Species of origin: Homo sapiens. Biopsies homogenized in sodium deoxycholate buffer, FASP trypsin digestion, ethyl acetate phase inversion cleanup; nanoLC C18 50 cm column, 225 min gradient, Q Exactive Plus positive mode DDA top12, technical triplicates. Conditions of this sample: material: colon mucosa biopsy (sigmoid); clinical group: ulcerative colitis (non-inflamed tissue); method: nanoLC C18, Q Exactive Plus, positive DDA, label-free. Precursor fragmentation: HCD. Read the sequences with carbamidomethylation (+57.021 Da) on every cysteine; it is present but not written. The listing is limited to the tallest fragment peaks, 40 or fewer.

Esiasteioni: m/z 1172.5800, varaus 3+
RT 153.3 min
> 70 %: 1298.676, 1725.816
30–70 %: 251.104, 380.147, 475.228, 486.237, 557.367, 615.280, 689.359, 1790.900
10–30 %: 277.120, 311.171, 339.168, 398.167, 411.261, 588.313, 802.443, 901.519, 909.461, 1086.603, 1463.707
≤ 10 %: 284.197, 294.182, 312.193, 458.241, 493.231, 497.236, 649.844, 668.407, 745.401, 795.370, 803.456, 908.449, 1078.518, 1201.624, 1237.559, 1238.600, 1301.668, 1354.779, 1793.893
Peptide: FEQEMATVASSSSLEKSYELPDGQVITIGNER
ID confidence: good
Modified residues: none
Mass error: +11.6 ppm
Backbone bonds with an ion: 10 of 31
Protein: POTE ankyrin domain family member F (POTEF, A5A3E0)
Precursor neutral mass: 3514.718 Da
Stretches of unproven order: F1-E2, Q3-K16, S17-L20, G23-Q24, G29-R32
Annotation: 1725.816 b16 | 1298.676 y12 | 380.147 SYE internal | 251.104 SY internal | 1790.900 y16 | 689.359 y6 | 475.228 y4 | 277.120 b2 | 802.443 y7 | 1086.603 y10 | 901.519 y8 | 588.313 y5 | 398.167 PDGQ internal | 1201.624 y11 | 493.231 SYEL internal | 497.236 PDGQV internal | 649.844 y12++